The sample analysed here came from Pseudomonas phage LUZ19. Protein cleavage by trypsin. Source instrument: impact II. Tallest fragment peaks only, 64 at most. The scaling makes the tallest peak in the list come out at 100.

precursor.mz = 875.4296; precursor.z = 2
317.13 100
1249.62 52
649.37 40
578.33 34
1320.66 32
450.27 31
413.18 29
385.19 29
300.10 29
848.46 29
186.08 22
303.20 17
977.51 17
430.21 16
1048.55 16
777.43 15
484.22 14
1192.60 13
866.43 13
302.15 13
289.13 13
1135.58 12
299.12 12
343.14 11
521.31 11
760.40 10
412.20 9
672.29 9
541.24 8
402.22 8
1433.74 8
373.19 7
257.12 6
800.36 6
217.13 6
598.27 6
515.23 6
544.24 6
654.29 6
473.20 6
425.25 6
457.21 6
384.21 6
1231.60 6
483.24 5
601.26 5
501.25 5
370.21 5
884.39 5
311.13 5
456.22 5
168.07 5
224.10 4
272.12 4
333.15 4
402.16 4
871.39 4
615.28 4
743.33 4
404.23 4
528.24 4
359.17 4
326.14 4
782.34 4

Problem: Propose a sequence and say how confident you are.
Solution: QGMLAGGSAEAQAGAFGVK 0.99

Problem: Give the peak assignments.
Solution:
y3 303.20
y4 450.27
y5 521.31
y6 578.33
y7 649.37
y8 777.43
y9 848.46
y10 977.51
y11 1048.55
y12 1135.58
y13 1192.60
y14 1249.62
y15 1320.66
y16 1433.74
b2 186.08
b3 317.13
b4 430.21
b5 501.25
y8-NH3 760.40
y14-H2O 1231.60
b2-H2O 168.07
b3-H2O 299.12
b3-NH3 300.10
b4-H2O 412.20
b4-NH3 413.18
b5-H2O 483.24
b5-NH3 484.22
b6-NH3 541.24
b7-NH3 598.27
b10-H2O 884.39
a3 289.13
a4 402.22
precursor-H2O++ 866.43
int(GML) 302.15
int(GMLA) 373.19